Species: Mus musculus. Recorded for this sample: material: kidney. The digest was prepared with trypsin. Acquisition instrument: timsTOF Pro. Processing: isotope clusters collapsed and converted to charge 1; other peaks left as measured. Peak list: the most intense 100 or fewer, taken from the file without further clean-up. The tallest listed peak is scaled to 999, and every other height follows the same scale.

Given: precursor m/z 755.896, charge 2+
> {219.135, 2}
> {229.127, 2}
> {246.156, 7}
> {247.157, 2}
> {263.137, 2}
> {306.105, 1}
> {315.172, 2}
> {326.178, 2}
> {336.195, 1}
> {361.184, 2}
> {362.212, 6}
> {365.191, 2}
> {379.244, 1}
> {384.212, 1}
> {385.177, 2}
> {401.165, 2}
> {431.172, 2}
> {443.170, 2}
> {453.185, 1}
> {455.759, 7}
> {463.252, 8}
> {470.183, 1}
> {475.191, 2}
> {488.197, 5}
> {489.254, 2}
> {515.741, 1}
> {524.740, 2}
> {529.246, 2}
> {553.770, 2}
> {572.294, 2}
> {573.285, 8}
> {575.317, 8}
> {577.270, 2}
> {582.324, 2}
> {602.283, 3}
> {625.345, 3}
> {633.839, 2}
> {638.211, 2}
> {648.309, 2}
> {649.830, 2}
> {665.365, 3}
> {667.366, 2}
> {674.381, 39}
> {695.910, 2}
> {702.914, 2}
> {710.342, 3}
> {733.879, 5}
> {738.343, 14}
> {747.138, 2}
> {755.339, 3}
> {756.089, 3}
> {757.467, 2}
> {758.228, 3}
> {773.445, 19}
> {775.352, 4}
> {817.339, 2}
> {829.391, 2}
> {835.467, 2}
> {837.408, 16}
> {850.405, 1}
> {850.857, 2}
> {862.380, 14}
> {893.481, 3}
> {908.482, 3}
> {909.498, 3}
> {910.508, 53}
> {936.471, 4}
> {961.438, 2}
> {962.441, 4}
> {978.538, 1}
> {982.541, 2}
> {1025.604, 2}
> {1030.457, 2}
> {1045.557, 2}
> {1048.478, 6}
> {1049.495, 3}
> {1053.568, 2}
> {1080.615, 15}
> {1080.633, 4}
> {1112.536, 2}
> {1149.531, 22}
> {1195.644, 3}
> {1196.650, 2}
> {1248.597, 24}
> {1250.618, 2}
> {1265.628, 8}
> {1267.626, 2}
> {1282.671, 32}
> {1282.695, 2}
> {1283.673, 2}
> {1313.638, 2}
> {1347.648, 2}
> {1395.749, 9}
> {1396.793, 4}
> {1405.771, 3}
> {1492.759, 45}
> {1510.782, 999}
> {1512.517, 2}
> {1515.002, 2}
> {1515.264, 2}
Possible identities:
  DLSDGIHVVK(+86.04)DAR: toss-up
Annotated peaks: y2 (246.156); y3 (361.184); y4 (575.317); y5 (674.381); y6 (773.445); y7 (910.508); y7^2+ (455.759); y9 (1080.615); y10 (1195.644); y11 (1282.671); y12 (1395.749); b4 (431.172); b5 (488.197); b7 (738.343); b8 (837.408); b9 (936.471); b11 (1265.628); y2-17 (229.127); y7-17 (893.481); b5-18 (470.183); b11-17 (1248.597); a7 (710.342); a9 (908.482); precursor (1510.782); y10 isotope (1196.650); y11 isotope (1283.673)